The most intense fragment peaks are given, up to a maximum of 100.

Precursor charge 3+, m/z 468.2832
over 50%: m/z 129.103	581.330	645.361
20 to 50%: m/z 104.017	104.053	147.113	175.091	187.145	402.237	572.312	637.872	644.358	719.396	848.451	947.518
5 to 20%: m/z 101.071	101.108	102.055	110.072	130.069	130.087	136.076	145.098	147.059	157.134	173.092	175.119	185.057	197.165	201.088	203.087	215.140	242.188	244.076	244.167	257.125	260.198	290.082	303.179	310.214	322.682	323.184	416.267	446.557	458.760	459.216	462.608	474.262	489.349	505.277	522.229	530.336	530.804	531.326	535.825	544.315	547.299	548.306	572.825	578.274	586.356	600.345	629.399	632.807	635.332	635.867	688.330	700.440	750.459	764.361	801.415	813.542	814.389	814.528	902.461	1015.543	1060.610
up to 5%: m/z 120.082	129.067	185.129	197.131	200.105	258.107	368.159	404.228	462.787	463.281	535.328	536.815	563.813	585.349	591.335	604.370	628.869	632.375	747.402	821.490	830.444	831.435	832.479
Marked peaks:
101.108	a1
102.055	imm(E)
129.103	y1-H2O
130.087	y1-NH3
147.113	y1
242.188	b2
260.198	y2
462.608	precursor-NH3 3+
474.262	y8 2+
530.804	y9 2+
563.813	b10-NH3 2+
581.330	y10 2+
628.869	b11 2+
632.375	y5
637.872	y11 2+
747.402	y6
830.444	y7-H2O
848.451	y7
947.518	y8
1060.610	y9
Ranked matches:
#1 KITIVTDRSELK [99%]
Calculated mass: 1401.8191 Da; Error: +6.2 ppm; Bond coverage: 9 of 11; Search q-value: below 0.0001; Precursor neutral mass: 1401.828 Da; Residues the ladder does not order: R8-E10
Probably mixed in: MAEGAQLAVKPSAK, charge 3, m/z 467.59; its peaks: b2 203.087, y4 402.237, y5 530.336, y6 629.399, y7 700.440

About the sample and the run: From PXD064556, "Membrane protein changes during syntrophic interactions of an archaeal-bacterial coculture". The study's record names Nitratidesulfovibrio vulgaris str. Hildenborough and Methanococcus maripaludis S2. Recorded for this sample: material: whole cells; medium: CCMA medium, anaerobic, 37 °C; time: stationary phase. Proteins were subjected to digestion with trypsin. Fragmentation was carried out by HCD, with Orbitrap Exploris 480 as the instrument.